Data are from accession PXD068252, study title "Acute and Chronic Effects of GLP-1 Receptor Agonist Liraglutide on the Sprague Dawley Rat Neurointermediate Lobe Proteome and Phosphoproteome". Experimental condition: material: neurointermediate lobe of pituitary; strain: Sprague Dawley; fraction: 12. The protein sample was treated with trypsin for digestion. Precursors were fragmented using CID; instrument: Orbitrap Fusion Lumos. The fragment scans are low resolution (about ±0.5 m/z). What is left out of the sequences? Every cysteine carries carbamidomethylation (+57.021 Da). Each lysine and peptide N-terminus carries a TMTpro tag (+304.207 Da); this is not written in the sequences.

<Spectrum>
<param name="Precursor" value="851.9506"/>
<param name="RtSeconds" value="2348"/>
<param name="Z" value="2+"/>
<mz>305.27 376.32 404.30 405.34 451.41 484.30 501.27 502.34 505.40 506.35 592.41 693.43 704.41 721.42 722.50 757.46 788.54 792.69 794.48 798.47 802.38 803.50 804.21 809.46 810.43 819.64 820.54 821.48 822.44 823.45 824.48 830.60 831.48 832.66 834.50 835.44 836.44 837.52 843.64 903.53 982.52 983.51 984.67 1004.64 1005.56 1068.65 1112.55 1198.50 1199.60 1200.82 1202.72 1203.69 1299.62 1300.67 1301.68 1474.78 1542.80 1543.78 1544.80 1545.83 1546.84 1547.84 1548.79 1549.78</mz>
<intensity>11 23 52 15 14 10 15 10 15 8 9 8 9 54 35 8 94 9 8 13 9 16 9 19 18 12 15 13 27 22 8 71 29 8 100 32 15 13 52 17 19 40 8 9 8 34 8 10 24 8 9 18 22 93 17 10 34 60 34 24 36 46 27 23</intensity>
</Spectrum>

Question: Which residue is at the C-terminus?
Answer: R = arginine.

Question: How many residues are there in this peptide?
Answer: Number of residues: 13.

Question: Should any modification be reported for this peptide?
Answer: No.

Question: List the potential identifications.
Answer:
1. VTSEEPGPTPQTR (99%)

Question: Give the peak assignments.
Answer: a(1) 376.32 | b(1) or y(3) 404.30 | y(4)-NH3 484.30 | y(4) 501.27 | b(2) 505.40 | b(3) 592.41 | a(4) 693.43 | b(4)-NH3 704.41 | b(4) 721.42 | a(5) 822.44 | y(9) 982.52 | b(7) 1004.64 | y(11) 1198.50 | b(9) 1202.72 | y(12) 1299.62